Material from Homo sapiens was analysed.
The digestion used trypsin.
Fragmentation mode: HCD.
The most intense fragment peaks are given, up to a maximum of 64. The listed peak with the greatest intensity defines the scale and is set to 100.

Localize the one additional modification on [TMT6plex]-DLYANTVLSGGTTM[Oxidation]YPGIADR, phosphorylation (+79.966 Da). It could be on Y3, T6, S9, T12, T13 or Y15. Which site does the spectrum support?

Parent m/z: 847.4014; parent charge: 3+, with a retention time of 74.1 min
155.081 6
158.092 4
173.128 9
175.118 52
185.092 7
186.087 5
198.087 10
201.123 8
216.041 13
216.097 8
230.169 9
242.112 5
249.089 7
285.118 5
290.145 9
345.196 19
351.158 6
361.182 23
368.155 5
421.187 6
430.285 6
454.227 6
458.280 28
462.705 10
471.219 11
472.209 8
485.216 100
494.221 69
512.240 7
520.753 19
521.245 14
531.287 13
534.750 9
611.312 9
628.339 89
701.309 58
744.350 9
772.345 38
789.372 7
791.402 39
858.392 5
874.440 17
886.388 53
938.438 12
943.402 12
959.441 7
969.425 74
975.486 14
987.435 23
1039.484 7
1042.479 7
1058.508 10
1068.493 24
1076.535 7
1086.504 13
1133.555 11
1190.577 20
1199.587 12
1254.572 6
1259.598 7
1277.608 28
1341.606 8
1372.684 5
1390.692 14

So it is Y3: [TMT6plex]-DLY[Phospho]ANTVLSGGTTM[Oxidation]YPGIADR. Ion evidence (b(3) at 701.309, b(4) at 772.345 and b(5) at 886.388) fits Y3, not T6. The assignment to Y3 agrees with b(3) at 701.309, b(4) at 772.345 and b(5) at 886.388, while the assignment to S9 does not. Agreement with b(3) at 701.309, b(4) at 772.345 and b(5) at 886.388 is found for Y3 but not for T12.

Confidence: confident
Explained peaks:
- 155.081: int(PG)
- 158.092: y(1)-17
- 173.128: int(TV-28)
- 175.118: y(1)
- 186.087: int(AN)
- 198.087: int(NT-18)
- 201.123: int(TV)
- 216.041: imm. Y(ph)
- 216.097: int(NT)
- 230.169: whole tag
- 249.089: int(TM[Oxidation])
- 290.145: y(2)
- 345.196: b(1)
- 361.182: y(3)
- 430.285: a(2)
- 454.227: int(PGIAD)
- 458.280: b(2)
- 531.287: y(5)
- 611.312: y(6)-17
- 628.339: y(6)
- 701.309: b(3)
- 744.350: a(4)
- 772.345: b(4)
- 791.402: y(7)
- 858.392: a(5)
- 874.440: y(8)-64
- 886.388: b(5)
- 938.438: y(8)
- 959.441: a(6)
- 969.425: b(6)-18
- 975.486: y(9)-64
- 987.435: b(6)
- 1039.484: y(9)
- 1058.508: a(7)
- 1068.493: b(7)-18
- 1076.535: y(10)-64
- 1086.504: b(7)
- 1133.555: y(11)-64
- 1190.577: y(12)-64
- 1199.587: b(8)
- 1254.572: y(12)
- 1277.608: y(13)-64
- 1341.606: y(13)
- 1390.692: y(14)-64